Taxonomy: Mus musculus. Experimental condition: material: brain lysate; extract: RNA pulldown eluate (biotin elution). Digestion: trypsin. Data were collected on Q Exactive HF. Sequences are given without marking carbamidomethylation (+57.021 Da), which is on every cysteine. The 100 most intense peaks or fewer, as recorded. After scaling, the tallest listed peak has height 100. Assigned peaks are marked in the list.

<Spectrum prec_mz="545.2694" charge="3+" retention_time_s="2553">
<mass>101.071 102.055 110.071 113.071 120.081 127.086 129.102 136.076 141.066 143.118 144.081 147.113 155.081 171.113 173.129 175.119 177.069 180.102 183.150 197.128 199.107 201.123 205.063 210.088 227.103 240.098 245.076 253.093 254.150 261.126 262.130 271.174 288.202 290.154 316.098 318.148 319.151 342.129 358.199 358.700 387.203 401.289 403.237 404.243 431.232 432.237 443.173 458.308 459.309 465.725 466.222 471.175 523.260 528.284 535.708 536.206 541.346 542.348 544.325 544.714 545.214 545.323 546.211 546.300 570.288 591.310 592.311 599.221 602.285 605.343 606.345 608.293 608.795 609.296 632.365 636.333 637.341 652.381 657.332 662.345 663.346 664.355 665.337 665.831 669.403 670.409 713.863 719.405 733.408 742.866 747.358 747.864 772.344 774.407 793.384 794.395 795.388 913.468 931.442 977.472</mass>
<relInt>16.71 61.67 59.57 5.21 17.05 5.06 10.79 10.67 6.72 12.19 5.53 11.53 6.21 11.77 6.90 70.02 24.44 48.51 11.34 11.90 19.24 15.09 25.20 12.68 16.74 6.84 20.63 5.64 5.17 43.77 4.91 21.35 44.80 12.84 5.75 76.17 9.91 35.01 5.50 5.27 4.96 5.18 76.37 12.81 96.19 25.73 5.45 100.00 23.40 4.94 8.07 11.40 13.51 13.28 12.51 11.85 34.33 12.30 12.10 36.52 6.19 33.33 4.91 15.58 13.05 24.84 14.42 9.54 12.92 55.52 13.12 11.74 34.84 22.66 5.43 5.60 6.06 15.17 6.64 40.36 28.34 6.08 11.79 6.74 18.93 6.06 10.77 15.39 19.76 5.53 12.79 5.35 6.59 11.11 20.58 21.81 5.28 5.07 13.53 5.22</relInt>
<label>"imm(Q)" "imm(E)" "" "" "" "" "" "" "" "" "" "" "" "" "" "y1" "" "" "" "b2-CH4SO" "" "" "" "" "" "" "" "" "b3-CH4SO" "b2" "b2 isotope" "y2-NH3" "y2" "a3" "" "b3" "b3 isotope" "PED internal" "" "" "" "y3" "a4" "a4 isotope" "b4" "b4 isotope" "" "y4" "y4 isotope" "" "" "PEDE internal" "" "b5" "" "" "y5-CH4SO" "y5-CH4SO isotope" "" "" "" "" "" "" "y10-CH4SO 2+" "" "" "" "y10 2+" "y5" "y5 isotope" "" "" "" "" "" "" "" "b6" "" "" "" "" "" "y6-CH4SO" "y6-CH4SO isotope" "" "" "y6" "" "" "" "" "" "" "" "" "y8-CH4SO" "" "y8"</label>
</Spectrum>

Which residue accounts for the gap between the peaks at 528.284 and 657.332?
The distance between the peaks is 129.048, which fits the residue mass of glutamate (E), 129.043.

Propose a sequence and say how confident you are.
IM[+15.9949]GIPEDEQM[+15.9949]GLLR
Match confidence: confident, 99%

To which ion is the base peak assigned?
Ion y4 is the peak at m/z 458.308: the last 4 residues (GLLR), charge 1+.